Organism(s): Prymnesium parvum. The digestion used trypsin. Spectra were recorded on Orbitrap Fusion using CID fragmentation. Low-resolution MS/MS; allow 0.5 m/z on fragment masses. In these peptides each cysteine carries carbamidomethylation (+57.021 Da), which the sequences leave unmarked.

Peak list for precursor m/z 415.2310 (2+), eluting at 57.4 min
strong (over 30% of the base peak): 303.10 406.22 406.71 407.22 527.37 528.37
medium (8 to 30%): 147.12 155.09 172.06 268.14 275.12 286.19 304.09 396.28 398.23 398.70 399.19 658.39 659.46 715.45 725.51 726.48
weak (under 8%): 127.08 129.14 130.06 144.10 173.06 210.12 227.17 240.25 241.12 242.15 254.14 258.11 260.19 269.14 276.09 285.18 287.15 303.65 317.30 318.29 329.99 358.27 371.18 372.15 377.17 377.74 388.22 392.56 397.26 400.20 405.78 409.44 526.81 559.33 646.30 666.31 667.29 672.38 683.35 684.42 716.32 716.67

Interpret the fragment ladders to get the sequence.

Precursor at m/z 415.2310 and 2+, hence neutral mass 828.447 Da.

Series: y; read from: C-terminus; start: water plus a proton (19.018):
y1 147.12: +128.10 = K/Q
y2 260.19: +113.07 = L/I
y3 317.30: +57.11 = G
y5 527.37: +210.07 = a gap, perhaps L/I + P
y6 658.39: +131.02 = M
y7 715.45: +57.06 = G
MH+ exceeds the last y ion by 114.00, corresponding to N

b ladder (N-terminus first), start = proton (1.007):
b2 172.06: +171.05 = a gap, perhaps G + N
b3 303.10: +131.04 = M
b(n) 683.35: +380.25 = a gap that this step does not resolve
Last b ion to whole peptide (MH+, less water): 128.09 = K/Q

So far the sequence reads NGM{210.07}GL(K/Q), with masses in place of the unread parts. Any L could be I.

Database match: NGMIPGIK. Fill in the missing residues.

The gap of 210.07 is IP, calculated 210.137.
Total: 828.453 Da calculated, 828.447 Da from the precursor.

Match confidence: very high
Labelled peaks: 147.12 y1, 260.19 y2, 317.30 y3, 527.37 y5, 658.39 y6, 715.45 y7, 172.06 b2, 303.10 b3, 683.35 b7, 129.14 y1-H2O, 242.15 y2-H2O, 396.28 y4-H2O, 155.09 b2-NH3, 286.19 b3-NH3, 398.23 b4-H2O, 399.19 b4-NH3, 666.31 b7-NH3, 144.10 a2, 275.12 a3, 388.22 a4, 406.71 prec-H2O^2, 400.20 b4-NH3+i, 528.37 y5+i, 716.32 y7+i